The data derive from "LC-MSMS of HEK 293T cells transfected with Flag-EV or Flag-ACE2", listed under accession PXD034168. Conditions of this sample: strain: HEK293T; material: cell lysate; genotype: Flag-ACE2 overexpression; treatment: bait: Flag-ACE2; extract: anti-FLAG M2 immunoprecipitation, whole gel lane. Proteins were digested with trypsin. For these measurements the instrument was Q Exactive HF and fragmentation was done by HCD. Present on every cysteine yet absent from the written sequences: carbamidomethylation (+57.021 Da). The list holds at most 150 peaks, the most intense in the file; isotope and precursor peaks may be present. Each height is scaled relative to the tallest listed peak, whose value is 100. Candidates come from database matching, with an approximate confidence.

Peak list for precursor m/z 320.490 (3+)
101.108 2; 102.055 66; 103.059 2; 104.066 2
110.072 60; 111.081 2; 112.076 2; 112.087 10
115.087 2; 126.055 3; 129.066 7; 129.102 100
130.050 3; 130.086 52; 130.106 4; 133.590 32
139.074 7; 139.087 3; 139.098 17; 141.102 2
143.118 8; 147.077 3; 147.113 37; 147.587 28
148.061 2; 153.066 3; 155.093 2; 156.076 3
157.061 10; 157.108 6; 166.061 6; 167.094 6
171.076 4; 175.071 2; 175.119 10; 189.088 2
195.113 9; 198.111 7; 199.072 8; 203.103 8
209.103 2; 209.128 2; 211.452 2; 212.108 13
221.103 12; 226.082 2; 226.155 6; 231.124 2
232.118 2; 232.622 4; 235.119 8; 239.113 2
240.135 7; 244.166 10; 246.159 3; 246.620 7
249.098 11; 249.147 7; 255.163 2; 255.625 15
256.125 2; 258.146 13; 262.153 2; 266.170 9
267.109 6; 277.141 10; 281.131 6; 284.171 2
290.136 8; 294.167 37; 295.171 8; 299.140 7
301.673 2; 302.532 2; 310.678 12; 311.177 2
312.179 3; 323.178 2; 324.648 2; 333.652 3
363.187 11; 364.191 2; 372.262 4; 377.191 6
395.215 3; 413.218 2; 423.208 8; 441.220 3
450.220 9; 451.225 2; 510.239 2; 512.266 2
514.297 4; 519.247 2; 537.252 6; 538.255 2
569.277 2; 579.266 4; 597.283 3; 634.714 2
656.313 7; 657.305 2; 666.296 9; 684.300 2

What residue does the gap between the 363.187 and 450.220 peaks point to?
The residue mass of serine (S) is 87.032, which matches the gap of 87.033.

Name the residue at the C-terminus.
Lysine [K].

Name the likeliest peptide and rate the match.
1. RHESSSEK | almost certain

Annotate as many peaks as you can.
ion	m/z
y1	147.113
y3	363.187
y4	450.220
y5	537.252
y6	666.296
y6 2+	333.652
b2	294.167
b2 2+	147.587
b3	423.208
b3 2+	212.108
b4	510.239
b4 2+	255.625
b5 2+	299.140
b6	684.300
y1-H2O	129.102
y1-NH3	130.086
y2-H2O	258.146
y6-H2O 2+	324.648
b2-NH3	277.141
b2-NH3 2+	139.074
b3-H2O 2+	203.103
b4-H2O 2+	246.620
b5-H2O	579.266
b5-H2O 2+	290.136
a2	266.170
a3	395.215
a6	656.313
internal-SS-CO	147.077
internal-SS-H2O	157.061
internal-SS	175.071
internal-HE-CO	239.113
internal-HE-H2O	249.098
internal-HE	267.109
immonium K	101.108
immonium E	102.055
immonium H	110.072
immonium R-NH3	112.087
immonium E M+1	103.059
y1-H2O M+1	130.106
b4 2+ M+1	256.125
b2 M+1	295.171
y3 M+1	364.191
y4 M+1	451.225
y5 M+1	538.255